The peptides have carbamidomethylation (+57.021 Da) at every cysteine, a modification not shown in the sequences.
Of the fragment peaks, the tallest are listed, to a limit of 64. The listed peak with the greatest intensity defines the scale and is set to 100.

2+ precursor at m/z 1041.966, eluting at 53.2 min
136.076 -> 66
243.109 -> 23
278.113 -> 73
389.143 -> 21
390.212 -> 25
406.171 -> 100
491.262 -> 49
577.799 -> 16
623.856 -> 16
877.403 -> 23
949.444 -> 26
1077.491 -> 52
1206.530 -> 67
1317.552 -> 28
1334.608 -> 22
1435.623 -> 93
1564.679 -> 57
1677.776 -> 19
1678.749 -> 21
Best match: YNQLETQEEAQEETGWK (very high)
Mods: none | Calculated monoisotopic mass: 2081.9178 Da | Backbone bonds with an ion: 10 of 16 | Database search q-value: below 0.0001 | Source protein: Transmembrane 9 superfamily member (A0A3Q7H3G4) | Order taken from the database: Y1-N2, T6-Q7, E9-A10, G15-K17
Matched peaks: y3 390.21 | y4 491.26 | y9 1077.49 | y12 1435.62 | y13 1564.68 | y14 1677.78 | b2 278.11 | b3 406.17 | b7 877.40 | b10 1206.53 | b11 1334.61 | b3-NH3 389.14 | b11-NH3 1317.55 | NQ internal 243.11 | imm Y 136.08

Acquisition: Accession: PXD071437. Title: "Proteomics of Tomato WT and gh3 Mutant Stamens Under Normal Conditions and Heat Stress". Biological source: Solanum lycopersicum. Recorded for this sample: strain: Micro-Tom; material: stamens from 10 mm floral buds. Digestion was done with trypsin. Run on Q Exactive.